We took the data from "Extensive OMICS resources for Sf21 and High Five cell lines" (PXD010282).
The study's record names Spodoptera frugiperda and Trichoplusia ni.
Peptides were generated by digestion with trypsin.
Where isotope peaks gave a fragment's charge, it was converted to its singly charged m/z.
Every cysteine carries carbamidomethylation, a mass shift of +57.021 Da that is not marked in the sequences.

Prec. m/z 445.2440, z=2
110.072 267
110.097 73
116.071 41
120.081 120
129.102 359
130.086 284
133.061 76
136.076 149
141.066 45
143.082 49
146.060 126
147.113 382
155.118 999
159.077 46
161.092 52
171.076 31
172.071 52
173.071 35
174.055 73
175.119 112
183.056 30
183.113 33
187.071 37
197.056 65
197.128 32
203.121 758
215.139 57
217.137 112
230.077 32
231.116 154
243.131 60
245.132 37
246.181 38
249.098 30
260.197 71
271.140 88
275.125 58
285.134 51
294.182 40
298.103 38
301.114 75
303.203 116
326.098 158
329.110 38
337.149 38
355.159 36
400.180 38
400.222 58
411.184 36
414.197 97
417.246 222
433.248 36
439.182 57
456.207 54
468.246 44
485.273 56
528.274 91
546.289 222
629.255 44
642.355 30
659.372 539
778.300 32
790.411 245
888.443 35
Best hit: VMIENGVK
ID confidence: high
Molecular formula: C38H68N10O12S; Intensity explained: 54%; Bonds covered: 7 of 7; Observed mass: 888.473 Da
Interpreted peaks: 129.102 y_1-H2O; 130.086 y_1-NH3; 147.113 y_1; 172.071 int NG; 203.121 a_2; 215.139 int IE-CO; 217.137 int MI-CO; 231.116 b_2; 243.131 int IE; 245.132 int MI; 246.181 y_2; 271.140 int NGV; 301.114 int ENG; 303.203 y_3; 400.180 int ENGV; 400.222 y_4-NH3; 414.197 int IENG; 417.246 y_4; 528.274 y_5-H2O; 546.289 y_5; 659.372 y_6; 790.411 y_7